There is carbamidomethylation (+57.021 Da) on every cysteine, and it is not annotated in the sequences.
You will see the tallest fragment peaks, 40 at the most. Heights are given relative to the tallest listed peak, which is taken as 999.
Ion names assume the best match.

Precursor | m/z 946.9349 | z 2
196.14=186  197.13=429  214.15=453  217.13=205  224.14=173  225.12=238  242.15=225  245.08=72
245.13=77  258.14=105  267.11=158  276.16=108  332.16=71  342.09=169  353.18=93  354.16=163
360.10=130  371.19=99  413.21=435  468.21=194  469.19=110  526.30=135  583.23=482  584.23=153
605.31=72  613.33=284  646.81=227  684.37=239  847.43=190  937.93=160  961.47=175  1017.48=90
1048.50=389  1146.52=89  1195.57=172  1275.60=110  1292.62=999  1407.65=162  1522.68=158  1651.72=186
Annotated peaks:
a2	214.15
int PF-CO	217.13
b2-H2O	224.14
b2-NH3	225.12
b2	242.15
int ED	245.08
int PF	245.13
y2-H2O	258.14
int HE	267.11
y2	276.16
int PFS	332.16
int EDD-H2O	342.09
b3-H2O	353.18
b3-NH3	354.16
int EDD	360.10
b3	371.19
y3	413.21
b4-H2O	468.21
b4-NH3	469.19
y4	526.30
b5-H2O	583.23
y5	613.33
y11²⁺	646.81
y6	684.37
y7	847.43
precursor-H2O²⁺	937.93
y8	961.47
y9	1048.50
y10	1195.57
y11-NH3	1275.60
y11	1292.62
y12	1407.65
y13	1522.68
y14	1651.72
Assignment: QLEDDPFSNYASLHEK 0.99
Modified residues: none
Formula: C83H121N21O30
Theoretical neutral mass: 1891.8588 Da
Share of listed intensity explained: 88%
Cleavages seen: 13 of 15
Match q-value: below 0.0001
Precursor neutral mass: 1891.855 Da
Order not shown by the fragments: Q1-L2, E15-K16

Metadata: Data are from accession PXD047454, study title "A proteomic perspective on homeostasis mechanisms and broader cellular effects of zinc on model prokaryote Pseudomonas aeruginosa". This one is from Pseudomonas aeruginosa PAO1. Recorded for this sample: material: cells; medium: M9 minimal medium; time: 16 h (mid-log phase). The protease used was trypsin. Recorded on Q Exactive.